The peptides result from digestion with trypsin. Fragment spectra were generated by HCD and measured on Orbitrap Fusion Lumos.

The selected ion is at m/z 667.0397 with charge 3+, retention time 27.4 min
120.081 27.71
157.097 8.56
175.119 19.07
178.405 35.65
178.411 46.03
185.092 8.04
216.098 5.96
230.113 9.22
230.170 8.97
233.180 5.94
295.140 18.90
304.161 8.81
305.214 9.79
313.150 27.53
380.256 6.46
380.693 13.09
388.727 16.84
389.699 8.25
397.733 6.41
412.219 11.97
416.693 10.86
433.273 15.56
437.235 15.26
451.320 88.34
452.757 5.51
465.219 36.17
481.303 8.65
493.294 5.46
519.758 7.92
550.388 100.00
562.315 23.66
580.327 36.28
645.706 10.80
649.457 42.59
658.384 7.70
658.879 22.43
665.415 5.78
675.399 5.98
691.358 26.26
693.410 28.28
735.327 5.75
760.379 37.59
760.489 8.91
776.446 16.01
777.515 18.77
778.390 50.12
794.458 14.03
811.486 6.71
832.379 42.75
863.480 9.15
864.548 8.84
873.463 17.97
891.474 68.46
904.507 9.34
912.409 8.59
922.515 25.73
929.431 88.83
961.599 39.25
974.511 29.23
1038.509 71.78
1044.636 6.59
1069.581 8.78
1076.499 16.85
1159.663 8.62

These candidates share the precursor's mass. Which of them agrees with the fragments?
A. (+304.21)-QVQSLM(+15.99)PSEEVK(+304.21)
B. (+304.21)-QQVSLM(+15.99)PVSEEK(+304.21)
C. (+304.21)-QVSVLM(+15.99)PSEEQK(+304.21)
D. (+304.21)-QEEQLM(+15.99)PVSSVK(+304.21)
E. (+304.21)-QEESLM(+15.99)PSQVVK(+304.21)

E, (+304.21)-QEESLM(+15.99)PSQVVK(+304.21).

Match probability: 99%
Explained peaks: 157.097 internal-PS-28, 185.092 internal-PS, 216.098 internal-SQ, 295.140 internal-PSQ-18, 305.214 tag ion, 313.150 internal-PSQ, 412.219 internal-PSQV, 433.273 b1, 451.320 y1, 481.303 y6^2, 550.388 y2, 562.315 b2, 645.706 prec-64^3, 649.457 y3, 691.358 b3, 760.379 b4-18, 760.489 y4-17, 777.515 y4, 778.390 b4, 863.480 a5, 864.548 y5, 873.463 b5-18, 891.474 b5, 961.599 y6, 974.511 b6-64, 1038.509 b6, 1044.636 y7-64